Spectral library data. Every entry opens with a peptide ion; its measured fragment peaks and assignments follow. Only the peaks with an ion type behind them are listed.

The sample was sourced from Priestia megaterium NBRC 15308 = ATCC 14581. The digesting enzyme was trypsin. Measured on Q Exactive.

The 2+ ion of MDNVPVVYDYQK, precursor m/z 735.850
104.0532	48	imm(M)
129.1027	10	y1-H2O
130.0858	17	y1-NH3
136.0758	16	imm(Y)
169.1334	18	internal VP-CO
197.1288	34	internal VP
219.0799	16	a2
230.0764	28	internal DN
247.0742	73	b2
258.1436	11	y2-NH3
279.0959	6	internal YD
296.1968	18	internal VPV
361.1172	100	b3
432.1891	13	a4
438.2337	15	y3
460.1850	9	b4
553.2592	16	y4
574.2891	17	internal PVVYD
716.3212	17	y5
815.3943	11	y6
1011.5040	28	y8
Posterior probability: 0.99

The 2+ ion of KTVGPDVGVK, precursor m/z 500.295
70.0658	7	imm(P)
72.0814	10	imm(V)
84.0813	100	imm(K-NH3)
101.1077	3	a1
129.1022	73	y1-H2O
130.0863	11	y1-NH3
147.1127	14	y1
212.1387	2	b2-H2O
213.1231	2	b2-NH3
230.1496	2	b2
246.1806	3	y2
270.1083	4	internal GPD
303.2024	6	y3
369.1765	4	internal VGPD
402.2706	16	y4
468.2461	1	internal PDVGV
598.3232	1	b6
614.3469	2	y6
671.3710	6	y7
770.4394	5	y8
871.4850	3	y9
Posterior probability: 0.99

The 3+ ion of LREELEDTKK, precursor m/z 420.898
88.0398	2	imm(D)
102.0553	30	imm(E)
129.1022	100	y1-H2O
130.0863	14	y1-NH3
147.1126	15	y1
179.6258	2	y3-H2O(2+)
188.6311	10	y3(2+)
212.1389	6	internal TK-H2O
215.1386	3	internal EL-CO
230.1496	21	internal TK
243.1340	2	internal EL
253.1656	26	b2-NH3
257.1965	4	y2-H2O
264.6418	2	b4(2+)
270.1920	16	b2
275.2074	8	y2
286.1505	2	internal RE
371.2397	9	a3
376.2550	17	y3
381.2234	2	b3-H2O
382.2076	4	b3-NH3
399.2346	18	b3
415.1931	3	internal REE
473.2726	3	y4-H2O
491.2827	12	y4
500.2821	40	a4
510.2651	3	b4-H2O
511.2541	3	b4-NH3
528.2771	82	b4
602.3135	15	y5-H2O
613.3663	22	a5
620.3241	7	y5
623.3475	3	b5-H2O
641.3613	17	b5
770.4049	2	b6
885.4301	3	b7
Posterior probability: 0.99